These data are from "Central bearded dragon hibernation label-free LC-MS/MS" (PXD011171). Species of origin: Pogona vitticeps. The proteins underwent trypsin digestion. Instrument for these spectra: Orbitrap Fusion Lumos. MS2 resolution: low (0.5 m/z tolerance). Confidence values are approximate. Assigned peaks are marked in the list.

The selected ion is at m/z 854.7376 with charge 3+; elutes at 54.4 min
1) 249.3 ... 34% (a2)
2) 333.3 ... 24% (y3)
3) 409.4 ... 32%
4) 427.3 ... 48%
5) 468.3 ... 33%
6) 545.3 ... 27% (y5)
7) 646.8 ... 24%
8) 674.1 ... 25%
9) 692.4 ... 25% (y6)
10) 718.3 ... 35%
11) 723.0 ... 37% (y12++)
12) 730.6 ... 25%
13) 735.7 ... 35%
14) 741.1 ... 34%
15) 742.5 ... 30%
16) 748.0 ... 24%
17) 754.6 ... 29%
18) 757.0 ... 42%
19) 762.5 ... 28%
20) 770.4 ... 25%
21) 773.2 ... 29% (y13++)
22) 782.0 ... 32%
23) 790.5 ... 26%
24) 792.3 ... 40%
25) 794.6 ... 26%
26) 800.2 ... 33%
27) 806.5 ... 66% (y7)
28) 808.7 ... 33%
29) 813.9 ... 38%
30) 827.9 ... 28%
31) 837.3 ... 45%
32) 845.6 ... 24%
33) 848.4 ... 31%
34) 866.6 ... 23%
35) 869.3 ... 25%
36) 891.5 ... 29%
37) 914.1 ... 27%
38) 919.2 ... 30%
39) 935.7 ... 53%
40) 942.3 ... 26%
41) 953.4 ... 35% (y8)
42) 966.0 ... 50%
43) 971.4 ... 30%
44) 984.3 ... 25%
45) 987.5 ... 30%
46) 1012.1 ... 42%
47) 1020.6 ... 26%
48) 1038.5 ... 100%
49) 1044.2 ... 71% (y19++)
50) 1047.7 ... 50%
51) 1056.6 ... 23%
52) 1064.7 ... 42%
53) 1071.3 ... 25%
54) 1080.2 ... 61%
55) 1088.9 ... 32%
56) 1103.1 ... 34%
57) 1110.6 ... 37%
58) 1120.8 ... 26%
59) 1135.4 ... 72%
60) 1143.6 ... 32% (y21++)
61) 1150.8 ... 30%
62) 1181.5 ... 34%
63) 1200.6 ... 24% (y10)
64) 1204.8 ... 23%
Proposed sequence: LYQAGEGKLGTDESC[Carbamidomethyl]FNM[Oxidation]VLASR (confidence 0.99)
PTMs: carbamidomethylation on C15 and oxidation on M18 | Elemental formula: C108H172N30O38S2 | Intensity explained: 18% | Bonds covered: 10 of 22 | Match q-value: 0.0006 | Protein: Annexin (ANXA7, A0A6J0TH16) | Organism: Pogona vitticeps | Stretches of unproven order: L1-Y2, Q3-A4, G5-G10, D12-E13, S14-C15, V19-L20, A21-R23